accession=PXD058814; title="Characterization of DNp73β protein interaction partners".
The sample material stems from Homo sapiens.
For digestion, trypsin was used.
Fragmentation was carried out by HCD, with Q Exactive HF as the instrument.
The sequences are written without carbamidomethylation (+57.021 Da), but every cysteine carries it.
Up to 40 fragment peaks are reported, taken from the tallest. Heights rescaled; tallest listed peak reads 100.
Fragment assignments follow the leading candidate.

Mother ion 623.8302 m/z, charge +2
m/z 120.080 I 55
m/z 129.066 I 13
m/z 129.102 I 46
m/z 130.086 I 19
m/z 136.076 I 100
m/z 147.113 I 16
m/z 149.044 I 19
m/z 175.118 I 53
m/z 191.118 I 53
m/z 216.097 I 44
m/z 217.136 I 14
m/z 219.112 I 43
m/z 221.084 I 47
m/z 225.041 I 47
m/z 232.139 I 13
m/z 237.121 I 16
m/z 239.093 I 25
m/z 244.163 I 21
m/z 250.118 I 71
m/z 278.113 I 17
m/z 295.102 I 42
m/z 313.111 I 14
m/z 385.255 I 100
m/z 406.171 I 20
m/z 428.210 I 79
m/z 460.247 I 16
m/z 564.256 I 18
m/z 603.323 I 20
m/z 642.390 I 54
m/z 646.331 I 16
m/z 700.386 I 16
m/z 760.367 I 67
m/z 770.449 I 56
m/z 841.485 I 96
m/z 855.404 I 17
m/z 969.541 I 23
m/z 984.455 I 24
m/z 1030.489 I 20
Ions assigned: y1 175.118, y3 385.255, y6 642.390, y7 770.449, y8 841.485, y9 969.541, b2 278.113, b3 406.171, a2 250.118, internal QS 216.097, immonium Y 136.076
Top hit: NYQAQSAVPLR
Match confidence: very high, 99%
Molecular formula: C54H87N17O17 | Calculated mass: 1245.6466 Da | Intensity explained: 44% | Protein match: Alkaline phosphatase, tissue-nonspecific isozyme (ALPL, P05186) | Protein positions: 440-450 | Observed mass: 1245.646 Da | Termini: one end was not made by the enzyme | Order not fixed by the main ion series: N1-Y2, S6-V8, P9-L10